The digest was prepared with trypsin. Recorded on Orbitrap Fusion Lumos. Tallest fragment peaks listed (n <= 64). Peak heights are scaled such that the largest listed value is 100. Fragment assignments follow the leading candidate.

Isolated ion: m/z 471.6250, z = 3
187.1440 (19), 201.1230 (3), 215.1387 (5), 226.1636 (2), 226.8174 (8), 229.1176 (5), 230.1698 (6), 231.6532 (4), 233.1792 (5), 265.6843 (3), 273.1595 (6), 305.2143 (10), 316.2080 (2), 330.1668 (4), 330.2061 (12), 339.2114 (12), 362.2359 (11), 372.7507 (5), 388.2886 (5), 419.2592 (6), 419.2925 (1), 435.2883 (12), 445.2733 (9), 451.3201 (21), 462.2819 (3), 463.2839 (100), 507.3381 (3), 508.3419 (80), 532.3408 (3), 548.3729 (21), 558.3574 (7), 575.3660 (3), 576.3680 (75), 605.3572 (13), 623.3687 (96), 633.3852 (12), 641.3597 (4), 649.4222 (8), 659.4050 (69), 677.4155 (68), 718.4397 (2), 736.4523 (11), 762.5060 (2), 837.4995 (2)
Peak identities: 463.2839 = b2, 623.3687 = y3, 508.3419 = y2, 576.3680 = b3, 659.4050 = b4-H2O, 677.4155 = b4, 451.3201 = y1, 548.3729 = a3, 187.1440 = internal TI-CO, 605.3572 = y3-H2O, 435.2883 = a2, 362.2359 = b1, 736.4523 = y4, 305.2143 = tag ion, 445.2733 = b2-H2O, 649.4222 = a4, 558.3574 = b3-H2O, 215.1387 = internal TI, 229.1176 = internal IN[Deamidated], 330.1668 = internal TIN[Deamidated], 201.1230 = internal IN[Deamidated]-CO, 226.1636 = y1(2+), 718.4397 = y4-H2O, 837.4995 = y5
Suggested sequence: [TMTpro]-GTITIN[Deamidated]GK[TMTpro]
Estimated probability: 0.99
Calculated monoisotopic mass: 1411.8532 Da | Precursor error: -0.0 ppm | Matched intensity: 86% | Protein: Small ribosomal subunit protein uS9 (rpsI, Q6MQH4) | Order not fixed by the main ion series: none